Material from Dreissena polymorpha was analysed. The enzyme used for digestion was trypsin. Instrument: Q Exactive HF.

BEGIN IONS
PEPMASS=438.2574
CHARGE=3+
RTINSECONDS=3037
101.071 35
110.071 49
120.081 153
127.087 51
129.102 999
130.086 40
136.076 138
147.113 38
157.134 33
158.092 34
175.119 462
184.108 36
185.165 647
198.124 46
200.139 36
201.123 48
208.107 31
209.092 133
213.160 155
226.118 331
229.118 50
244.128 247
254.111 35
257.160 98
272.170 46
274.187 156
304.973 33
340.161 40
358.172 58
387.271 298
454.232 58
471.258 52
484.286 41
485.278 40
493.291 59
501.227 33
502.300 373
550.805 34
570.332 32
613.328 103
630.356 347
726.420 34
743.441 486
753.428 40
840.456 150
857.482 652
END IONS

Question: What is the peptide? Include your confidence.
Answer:
1. VLDKNLQDLVR	0.99

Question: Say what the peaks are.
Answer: 101.071 imm Q | 158.092 y1-17 | 175.119 y1 | 185.165 a2 | 201.123 int LD-28 | 213.160 b2 | 229.118 int LD | 244.128 int DK | 257.160 y2-17 | 274.187 y2 | 358.172 int DKN | 387.271 y3 | 471.258 int LDKN | 484.286 y4-18 | 493.291 y8^2+ | 502.300 y4 | 550.805 y9^2+ | 613.328 y5-17 | 630.356 y5 | 726.420 y6-17 | 743.441 y6 | 840.456 y7-17 | 857.482 y7

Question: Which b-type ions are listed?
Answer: b2.

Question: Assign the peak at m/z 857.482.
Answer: m/z 857.482 is due to y7, that is, the last 7 residues (NLQDLVR), charge 1+.